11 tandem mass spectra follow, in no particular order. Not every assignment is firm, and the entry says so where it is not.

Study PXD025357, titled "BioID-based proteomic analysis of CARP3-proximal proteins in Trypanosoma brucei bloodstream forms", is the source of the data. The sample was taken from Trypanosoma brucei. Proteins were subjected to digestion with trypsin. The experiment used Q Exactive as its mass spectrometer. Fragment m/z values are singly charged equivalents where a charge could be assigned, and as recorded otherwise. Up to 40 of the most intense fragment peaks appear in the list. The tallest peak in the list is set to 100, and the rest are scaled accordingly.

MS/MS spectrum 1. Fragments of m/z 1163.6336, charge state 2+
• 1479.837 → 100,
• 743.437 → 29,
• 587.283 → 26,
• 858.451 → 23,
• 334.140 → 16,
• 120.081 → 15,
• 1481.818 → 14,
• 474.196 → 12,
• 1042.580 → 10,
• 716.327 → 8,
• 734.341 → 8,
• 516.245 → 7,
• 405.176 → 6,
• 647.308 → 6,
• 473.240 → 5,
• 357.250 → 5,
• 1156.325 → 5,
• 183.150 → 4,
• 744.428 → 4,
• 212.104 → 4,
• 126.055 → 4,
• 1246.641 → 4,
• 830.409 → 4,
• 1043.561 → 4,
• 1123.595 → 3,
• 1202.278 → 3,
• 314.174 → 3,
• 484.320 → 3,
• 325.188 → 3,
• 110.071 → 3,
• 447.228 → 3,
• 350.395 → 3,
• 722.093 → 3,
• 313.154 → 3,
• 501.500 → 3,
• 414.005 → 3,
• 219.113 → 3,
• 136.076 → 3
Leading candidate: FADALESIPINLALN[Deamidated]SGLEPIK [0.90]
Modified residues: deamidation on N15 | Precursor mass error: +2.5 ppm | Bond coverage: 10 of 21 | Protein match: T-complex protein 1 subunit epsilon (Tb11.01.5860, Q382B2) | Position in protein: 447-468 | Taxon: Trypanosoma brucei
Peak assignments: y3 at 357.250 | y7 at 743.437 | y8 at 858.451 | y10 at 1042.580 | y14 at 1479.837 | b2 at 219.113 | b3 at 334.140 | b4 at 405.176 | b6 at 647.308 | b7 at 734.341 | b7-H2O at 716.327 | int ALE at 314.174 | int PIN at 325.188 | imm(F) at 120.081

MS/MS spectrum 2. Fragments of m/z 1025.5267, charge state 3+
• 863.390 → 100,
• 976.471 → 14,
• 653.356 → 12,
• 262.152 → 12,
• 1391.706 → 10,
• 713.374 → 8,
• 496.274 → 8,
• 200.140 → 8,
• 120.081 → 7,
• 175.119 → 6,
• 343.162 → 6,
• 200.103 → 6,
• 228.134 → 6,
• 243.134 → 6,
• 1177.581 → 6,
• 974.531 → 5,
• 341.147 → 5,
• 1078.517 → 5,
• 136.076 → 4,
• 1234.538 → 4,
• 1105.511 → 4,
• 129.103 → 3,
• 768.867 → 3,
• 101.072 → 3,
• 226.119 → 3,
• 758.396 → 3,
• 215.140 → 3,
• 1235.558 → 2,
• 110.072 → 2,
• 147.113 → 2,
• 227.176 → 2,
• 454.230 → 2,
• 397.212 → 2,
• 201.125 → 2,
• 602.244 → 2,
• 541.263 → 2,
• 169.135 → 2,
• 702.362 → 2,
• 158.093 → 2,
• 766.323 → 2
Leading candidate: LSPQDLVGVN[Deamidated]KDTFLVLEELPPEYDSR [0.45]; alternatively LSPQDLVGVNKDTFLVLEELPPEYDSR via the M+1 peak [0.40]
Protein match: Proteasome regulatory ATPase subunit 5 (Tb07.22O10.660, Q57XL9) | Position in protein: 150-176 | Taxon: Trypanosoma brucei
Peak assignments, taking the likeliest candidate: y1 at 175.119 | y2 at 262.152 | y6 at 766.323 | y7 at 863.390 | y8 at 976.471 | y9 at 1105.511 | y10 at 1234.538 | b2 at 201.125 | b5 at 541.263 | b14 2+ at 758.396 | y1-NH3 at 158.093 | int LE-CO at 215.140 | int PQ at 226.119 | int LE at 243.134 | int PQD at 341.147 | int PQDL at 454.230 | int PPEYD at 602.244 | imm(Q) at 101.072 | imm(F) at 120.081 | imm(Y) at 136.076

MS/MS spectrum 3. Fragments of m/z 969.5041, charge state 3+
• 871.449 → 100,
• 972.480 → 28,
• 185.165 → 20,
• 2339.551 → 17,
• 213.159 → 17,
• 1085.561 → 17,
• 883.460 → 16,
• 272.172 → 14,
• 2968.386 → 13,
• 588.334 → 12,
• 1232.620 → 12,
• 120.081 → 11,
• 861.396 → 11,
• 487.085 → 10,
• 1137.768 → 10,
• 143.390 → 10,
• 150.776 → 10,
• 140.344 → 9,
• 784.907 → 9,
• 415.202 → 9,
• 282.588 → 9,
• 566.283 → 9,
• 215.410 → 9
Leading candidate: VLDNGLATLQDLGTNFFLTPADMGKPR via the M+2 peak [0.40]; alternatively VLDNGLATLQDLGTN[Deamidated]FFLTPADMGKPR via the M+1 peak [0.15]; alternatively VLDN[Deamidated]GLATLQDLGTNFFLTPADMGKPR via the M+1 peak [0.05]
Peak assignments, taking the likeliest candidate: y2 at 272.172 | y5 at 588.334 | y8 at 871.449 | y9 at 972.480 | y10 at 1085.561 | b2 at 213.159 | a2 at 185.165 | imm(F) at 120.081

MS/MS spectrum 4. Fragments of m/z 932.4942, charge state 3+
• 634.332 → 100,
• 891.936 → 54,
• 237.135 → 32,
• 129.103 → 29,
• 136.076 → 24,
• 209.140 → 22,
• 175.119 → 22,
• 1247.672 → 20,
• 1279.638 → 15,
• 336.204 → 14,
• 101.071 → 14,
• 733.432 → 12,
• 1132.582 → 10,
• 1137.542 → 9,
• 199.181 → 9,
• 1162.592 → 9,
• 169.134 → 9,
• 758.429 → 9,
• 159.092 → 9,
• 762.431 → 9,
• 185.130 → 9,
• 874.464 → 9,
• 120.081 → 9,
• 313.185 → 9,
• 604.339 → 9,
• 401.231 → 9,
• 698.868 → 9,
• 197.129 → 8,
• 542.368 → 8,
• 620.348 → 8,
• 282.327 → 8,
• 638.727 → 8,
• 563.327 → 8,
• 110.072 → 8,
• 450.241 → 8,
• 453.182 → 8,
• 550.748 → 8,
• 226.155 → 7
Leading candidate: HVVNIGIGGSDLGPVMATEALKPFSQR via the M+2 peak [0.90]
Modified residues: none | Bond coverage: 10 of 26
Peak assignments: y1 at 175.119 | y5 at 634.332 | y6 at 762.431 | y11 at 1247.672 | b2 at 237.135 | b3 at 336.204 | b4 at 450.241 | b5 at 563.327 | b6 at 620.348 | b7 at 733.432 | a2 at 209.140 | int PV-CO at 169.134 | int AL at 185.130 | int PV at 197.129 | int KP at 226.155 | int VVN at 313.185 | imm(Q) at 101.071 | imm(H) at 110.072 | imm(F) at 120.081

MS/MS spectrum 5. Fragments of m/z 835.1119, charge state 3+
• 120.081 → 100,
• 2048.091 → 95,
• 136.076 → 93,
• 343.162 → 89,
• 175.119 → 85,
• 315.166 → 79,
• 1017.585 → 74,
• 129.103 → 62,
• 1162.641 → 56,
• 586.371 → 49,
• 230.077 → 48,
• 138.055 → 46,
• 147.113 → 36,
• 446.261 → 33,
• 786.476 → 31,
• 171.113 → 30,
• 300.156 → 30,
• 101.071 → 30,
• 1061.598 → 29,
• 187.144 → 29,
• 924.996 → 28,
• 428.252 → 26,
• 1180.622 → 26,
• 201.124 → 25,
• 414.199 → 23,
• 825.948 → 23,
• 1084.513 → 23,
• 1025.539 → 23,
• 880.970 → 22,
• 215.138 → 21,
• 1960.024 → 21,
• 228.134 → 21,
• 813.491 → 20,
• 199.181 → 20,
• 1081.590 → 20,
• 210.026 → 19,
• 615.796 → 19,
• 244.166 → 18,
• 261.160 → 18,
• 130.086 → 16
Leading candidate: GGDIIAQAQSGTGK[Carbamidomethyl]TGAFSIGLLQR [0.35]
Peak assignments: y1 at 175.119 | y5 at 586.371 | y7 at 786.476 | y10 at 1061.598 | y11 at 1162.641 | y18 2+ at 924.996 | y20 at 2048.091 | b3 at 230.077 | b4 at 343.162 | y17-NH3 2+ at 880.970 | y19-NH3 at 1960.024 | a4 at 315.166 | int IG at 171.113 | int SI at 201.124 | imm(Q) at 101.071 | imm(F) at 120.081

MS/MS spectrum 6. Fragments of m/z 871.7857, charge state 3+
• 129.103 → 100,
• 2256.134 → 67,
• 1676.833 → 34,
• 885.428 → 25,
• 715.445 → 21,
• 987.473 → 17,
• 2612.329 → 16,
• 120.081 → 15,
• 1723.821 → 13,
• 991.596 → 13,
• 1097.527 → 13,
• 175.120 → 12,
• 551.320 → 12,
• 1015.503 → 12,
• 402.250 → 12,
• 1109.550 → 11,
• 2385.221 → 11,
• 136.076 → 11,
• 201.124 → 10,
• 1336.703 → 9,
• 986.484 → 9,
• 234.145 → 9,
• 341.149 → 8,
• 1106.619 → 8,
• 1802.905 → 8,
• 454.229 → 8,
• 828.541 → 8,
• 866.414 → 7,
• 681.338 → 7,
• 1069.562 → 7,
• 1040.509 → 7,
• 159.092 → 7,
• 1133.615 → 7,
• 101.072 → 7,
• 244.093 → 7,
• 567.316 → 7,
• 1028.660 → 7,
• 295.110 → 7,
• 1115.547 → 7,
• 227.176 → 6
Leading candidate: DLKPENILLTGDGHC[Carbamidomethyl]VLADFGLSK via the M+1 peak [0.85]
Modified residues: carbamidomethylation on C15 | Bond coverage: 6 of 23 | Protein match: Serine/threonine-protein kinase, putative (Tb03.48O8.470, Q582V7) | Position in protein: 186-209 | Taxon: Trypanosoma brucei
Peak assignments: y2 at 234.145 | y5 at 551.320 | y10 at 1109.550 | y17 at 1802.905 | y19 2+ at 1015.503 | y21 at 2256.134 | y1-H2O at 129.103 | a2 at 201.124 | precursor at 2612.329 | int PENI at 454.229 | int PENIL at 567.316 | imm(F) at 120.081

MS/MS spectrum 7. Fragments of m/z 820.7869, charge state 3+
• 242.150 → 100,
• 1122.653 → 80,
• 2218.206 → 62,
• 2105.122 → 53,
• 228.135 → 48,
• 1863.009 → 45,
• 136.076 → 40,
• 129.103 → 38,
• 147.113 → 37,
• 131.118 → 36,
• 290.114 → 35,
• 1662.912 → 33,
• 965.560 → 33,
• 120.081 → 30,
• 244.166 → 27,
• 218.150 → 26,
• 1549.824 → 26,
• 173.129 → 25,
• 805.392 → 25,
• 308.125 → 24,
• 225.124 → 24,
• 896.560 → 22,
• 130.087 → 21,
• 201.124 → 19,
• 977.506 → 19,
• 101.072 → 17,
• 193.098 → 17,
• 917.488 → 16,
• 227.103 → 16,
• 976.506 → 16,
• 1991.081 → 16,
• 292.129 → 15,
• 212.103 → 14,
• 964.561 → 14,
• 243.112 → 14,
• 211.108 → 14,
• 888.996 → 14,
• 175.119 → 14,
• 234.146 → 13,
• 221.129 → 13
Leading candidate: LQINQSIIFC[Carbamidomethyl]NSVNRVELLAK via the M+1 peak [0.90]
Modified residues: carbamidomethylation on C10 | Bond coverage: 8 of 20 | Protein match: Probable eukaryotic initiation factor 4A (Tb10.70.3290, Q38BK1) | Position in protein: 267-287 | Taxon: Trypanosoma brucei
Peak assignments: y1 at 147.113 | y2 at 218.150 | y13 at 1549.824 | y14 at 1662.912 | y16 at 1863.009 | y17 at 1991.081 | y18 at 2105.122 | y19 at 2218.206 | b2 at 242.150 | y1-H2O at 129.103 | y1-NH3 at 130.087 | y2-NH3 at 201.124 | b2-NH3 at 225.124 | int IN at 228.135 | imm(Q) at 101.072 | imm(F) at 120.081

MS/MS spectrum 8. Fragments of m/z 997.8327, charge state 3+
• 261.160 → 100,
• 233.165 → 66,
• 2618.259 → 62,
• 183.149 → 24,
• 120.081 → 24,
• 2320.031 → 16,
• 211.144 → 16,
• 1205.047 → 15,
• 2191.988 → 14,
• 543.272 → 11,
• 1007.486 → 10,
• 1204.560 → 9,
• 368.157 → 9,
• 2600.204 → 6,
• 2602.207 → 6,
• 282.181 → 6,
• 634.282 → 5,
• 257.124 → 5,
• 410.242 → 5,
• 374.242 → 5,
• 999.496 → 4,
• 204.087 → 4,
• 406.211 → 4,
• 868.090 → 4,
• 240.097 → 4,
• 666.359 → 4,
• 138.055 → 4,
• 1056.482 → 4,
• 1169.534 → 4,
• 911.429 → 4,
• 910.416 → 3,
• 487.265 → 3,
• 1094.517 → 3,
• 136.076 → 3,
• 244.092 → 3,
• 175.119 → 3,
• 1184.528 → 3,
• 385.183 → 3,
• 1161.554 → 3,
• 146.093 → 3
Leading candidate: LFLPIAQQQQQQQQQQQ[Deamidated]QQQHMQK [0.30]; alternatively LFLPIAQQQQQQQQQQQQ[Deamidated]QQHMQK [0.20]; alternatively LFLPIAQQQQQQQQQQQQQ[Deamidated]QHMQK [0.15]; alternatively LFLPIAQQQQQQQQQQQQQQ[Deamidated]HMQK [0.15]
Protein match: CFA20 domain-containing protein (Tb10.70.5560, Q38C25) | Position in protein: 183-206 | Taxon: Trypanosoma brucei
Peak assignments, taking the likeliest candidate: y3 at 406.211 | y4 at 543.272 | y8 at 1056.482 | y9 at 1184.528 | y19 2+ at 1204.560 | y21 at 2618.259 | b2 at 261.160 | b3 at 374.242 | y7-NH3 at 910.416 | y17-NH3 at 2191.988 | y18-NH3 at 2320.031 | a2 at 233.165 | int LP-CO at 183.149 | int LP at 211.144 | int QQ at 257.124 | int PIA at 282.181 | int QQQ at 385.183 | int PIAQ at 410.242 | int PIAQQQ at 666.359 | imm(F) at 120.081

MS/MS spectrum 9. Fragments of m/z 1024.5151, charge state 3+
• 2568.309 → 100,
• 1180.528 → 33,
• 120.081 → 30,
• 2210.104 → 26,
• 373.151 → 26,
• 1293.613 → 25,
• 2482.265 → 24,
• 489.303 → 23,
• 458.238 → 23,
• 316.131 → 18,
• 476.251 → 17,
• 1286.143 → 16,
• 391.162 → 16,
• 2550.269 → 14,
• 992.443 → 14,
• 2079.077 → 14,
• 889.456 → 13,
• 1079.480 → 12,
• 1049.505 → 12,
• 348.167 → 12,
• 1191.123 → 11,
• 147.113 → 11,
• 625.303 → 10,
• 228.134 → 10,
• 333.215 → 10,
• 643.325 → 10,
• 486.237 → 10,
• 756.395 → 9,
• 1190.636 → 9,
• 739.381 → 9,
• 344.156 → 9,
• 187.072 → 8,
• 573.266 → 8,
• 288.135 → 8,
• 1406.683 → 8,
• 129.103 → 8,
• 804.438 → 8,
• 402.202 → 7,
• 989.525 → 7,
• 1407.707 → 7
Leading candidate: EGFGISTGLMTTVHSYTATQK[Carbamidomethyl]TVDGVSVK [0.20]; alternatively EGFGISTGLMTTVH[Carbamidomethyl]SYTATQKTVDGVSVK [0.15]
Peak assignments, taking the likeliest candidate: y1 at 147.113 | y3 at 333.215 | y5 at 489.303 | y8 at 804.438 | y16 2+ at 889.456 | y18 2+ at 989.525 | y19 at 2079.077 | y20 at 2210.104 | y22 2+ at 1190.636 | y24 at 2568.309 | b2 at 187.072 | b4 at 391.162 | y1-H2O at 129.103 | y24-H2O at 2550.269 | b3-H2O at 316.131 | b4-H2O at 373.151 | b5-H2O at 486.237 | b6-H2O at 573.266 | int TATQ at 402.202 | imm(F) at 120.081

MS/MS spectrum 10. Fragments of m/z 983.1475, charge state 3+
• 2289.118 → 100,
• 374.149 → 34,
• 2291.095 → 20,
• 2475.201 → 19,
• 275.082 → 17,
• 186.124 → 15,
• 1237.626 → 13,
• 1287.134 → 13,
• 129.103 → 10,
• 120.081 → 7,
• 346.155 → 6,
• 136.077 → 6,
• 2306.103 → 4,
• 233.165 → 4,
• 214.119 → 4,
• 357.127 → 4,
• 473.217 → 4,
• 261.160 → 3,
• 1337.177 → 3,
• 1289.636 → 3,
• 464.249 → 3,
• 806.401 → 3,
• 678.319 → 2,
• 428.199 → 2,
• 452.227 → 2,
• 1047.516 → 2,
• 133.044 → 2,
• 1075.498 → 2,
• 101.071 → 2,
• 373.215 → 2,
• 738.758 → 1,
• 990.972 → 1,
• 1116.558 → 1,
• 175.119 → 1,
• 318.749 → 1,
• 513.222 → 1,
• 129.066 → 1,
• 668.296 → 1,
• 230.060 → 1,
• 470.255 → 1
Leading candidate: C[Carbamidomethyl]NVVGKPVIC[Carbamidomethyl]ATQMLESMTSNPRPTR via the M+1 peak [0.55]
Peak assignments: y1 at 175.119 | y3 at 373.215 | y20 at 2289.118 | y22 2+ at 1237.626 | b2 at 275.082 | b3 at 374.149 | b4 at 473.217 | b3-NH3 at 357.127 | a1 at 133.044 | a3 at 346.155 | int GK at 186.124 | int NV at 214.119 | imm(Q) at 101.071

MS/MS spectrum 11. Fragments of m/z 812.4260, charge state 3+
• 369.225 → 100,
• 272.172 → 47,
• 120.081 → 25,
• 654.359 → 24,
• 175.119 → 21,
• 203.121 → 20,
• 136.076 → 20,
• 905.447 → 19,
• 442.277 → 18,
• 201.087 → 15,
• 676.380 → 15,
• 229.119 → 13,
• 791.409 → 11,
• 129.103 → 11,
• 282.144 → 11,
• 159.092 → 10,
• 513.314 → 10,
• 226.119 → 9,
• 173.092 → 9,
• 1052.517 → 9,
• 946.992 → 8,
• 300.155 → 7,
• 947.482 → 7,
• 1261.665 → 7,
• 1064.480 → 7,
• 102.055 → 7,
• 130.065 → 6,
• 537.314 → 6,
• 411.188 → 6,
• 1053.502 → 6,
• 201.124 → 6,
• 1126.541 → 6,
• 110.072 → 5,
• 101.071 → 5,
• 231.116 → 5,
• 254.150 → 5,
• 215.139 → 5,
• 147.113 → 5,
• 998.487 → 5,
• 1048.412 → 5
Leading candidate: EAVELPLTHASLYDQIGIDPPR via the M+1 peak [0.90]
Modified residues: none | Bond coverage: 9 of 21 | Protein match: Proteasome regulatory ATPase subunit 3 (Tb06.3A7.520, D6XHJ3) | Position in protein: 163-184 | Taxon: Trypanosoma brucei
Peak assignments: y1 at 175.119 | y2 at 272.172 | y3 at 369.225 | y6 at 654.359 | y14 2+ at 791.409 | y17 2+ at 946.992 | b2 at 201.087 | b3 at 300.155 | b12 at 1261.665 | b3-H2O at 282.144 | b4-H2O at 411.188 | a1 at 102.055 | a2 at 173.092 | int SL at 201.124 | int LT at 215.139 | int VE at 229.119 | imm(Q) at 101.071 | imm(H) at 110.072 | imm(Y) at 136.076